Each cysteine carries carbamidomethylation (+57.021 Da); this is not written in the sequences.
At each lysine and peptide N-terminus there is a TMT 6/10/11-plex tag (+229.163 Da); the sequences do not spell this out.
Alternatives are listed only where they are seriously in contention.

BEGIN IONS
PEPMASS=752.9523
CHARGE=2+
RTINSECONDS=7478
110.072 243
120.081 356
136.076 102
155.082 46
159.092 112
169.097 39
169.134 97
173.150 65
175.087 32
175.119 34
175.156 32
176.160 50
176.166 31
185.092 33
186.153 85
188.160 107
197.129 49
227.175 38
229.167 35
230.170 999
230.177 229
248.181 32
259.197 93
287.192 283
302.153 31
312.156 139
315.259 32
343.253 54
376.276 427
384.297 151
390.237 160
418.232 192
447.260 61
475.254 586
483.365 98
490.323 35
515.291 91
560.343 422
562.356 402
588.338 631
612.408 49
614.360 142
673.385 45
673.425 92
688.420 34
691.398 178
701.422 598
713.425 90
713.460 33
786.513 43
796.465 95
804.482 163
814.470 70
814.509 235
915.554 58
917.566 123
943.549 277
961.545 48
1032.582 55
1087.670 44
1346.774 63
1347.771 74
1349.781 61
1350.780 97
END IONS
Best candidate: GMGILLEWK, 99%
Elemental formula: C65[13C]8H119N13[15N]2O16S
Theoretical neutral mass: 1503.8889 Da
Precursor error: +0.8 ppm
Share of listed intensity explained: 66%
Bonds covered: 8 of 8
Precursor neutral mass: 1503.890 Da
Order taken from the database: none
Explained peaks:
- W immonium, 159.09
- internal IL, 227.18
- cleaved tag, 230.17
- a1, 259.20
- b1, 287.19
- internal MGI, 302.15
- y1, 376.28
- a2, 390.24
- b2, 418.23
- a3, 447.26
- b3, 475.25
- a4, 560.34
- y2, 562.36
- b4, 588.34
- y3-H2O, 673.39
- a5, 673.43
- y3, 691.40
- b5, 701.42
- a6, 786.51
- y4, 804.48
- b6, 814.51
- a7, 915.55
- y5, 917.57
- b7, 943.55
- y7, 1087.67

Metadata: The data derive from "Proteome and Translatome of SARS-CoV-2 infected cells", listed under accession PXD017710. Sample organism: Homo sapiens. Recorded for this sample: run type: fraction series; material: cells; fraction: 7. Proteins were digested with trypsin. Data were collected with HCD fragmentation on Q Exactive HF.